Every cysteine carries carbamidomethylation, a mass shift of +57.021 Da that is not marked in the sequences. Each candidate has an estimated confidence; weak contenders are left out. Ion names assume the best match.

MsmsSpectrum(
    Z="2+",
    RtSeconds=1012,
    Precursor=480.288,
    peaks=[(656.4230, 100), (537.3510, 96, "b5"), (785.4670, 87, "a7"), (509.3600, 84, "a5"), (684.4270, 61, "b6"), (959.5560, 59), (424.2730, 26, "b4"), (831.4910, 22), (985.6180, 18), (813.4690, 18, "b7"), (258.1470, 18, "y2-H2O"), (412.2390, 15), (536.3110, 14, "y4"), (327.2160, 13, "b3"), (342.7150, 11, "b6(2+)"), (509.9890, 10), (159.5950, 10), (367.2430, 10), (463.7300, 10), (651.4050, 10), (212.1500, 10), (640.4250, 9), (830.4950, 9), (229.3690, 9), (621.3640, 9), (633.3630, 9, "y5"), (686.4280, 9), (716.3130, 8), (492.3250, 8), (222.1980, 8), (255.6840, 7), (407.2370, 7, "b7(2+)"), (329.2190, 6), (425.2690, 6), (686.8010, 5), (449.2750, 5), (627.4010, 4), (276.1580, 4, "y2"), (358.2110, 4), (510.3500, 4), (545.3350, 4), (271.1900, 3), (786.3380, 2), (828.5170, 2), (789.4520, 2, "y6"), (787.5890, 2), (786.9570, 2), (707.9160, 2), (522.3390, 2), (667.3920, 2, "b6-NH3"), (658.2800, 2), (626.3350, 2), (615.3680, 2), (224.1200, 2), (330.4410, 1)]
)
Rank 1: GLRPLFEK (confident, 99%)
Calculated mass: 958.5600 Da; Bond coverage: 6 of 7; Neutral mass: 958.561 Da; Specificity: one end was not made by the enzyme

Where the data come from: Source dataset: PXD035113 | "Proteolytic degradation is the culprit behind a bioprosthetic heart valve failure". The analysed material came from Homo sapiens. Proteolysis was carried out with trypsin. These spectra were measured on maXis.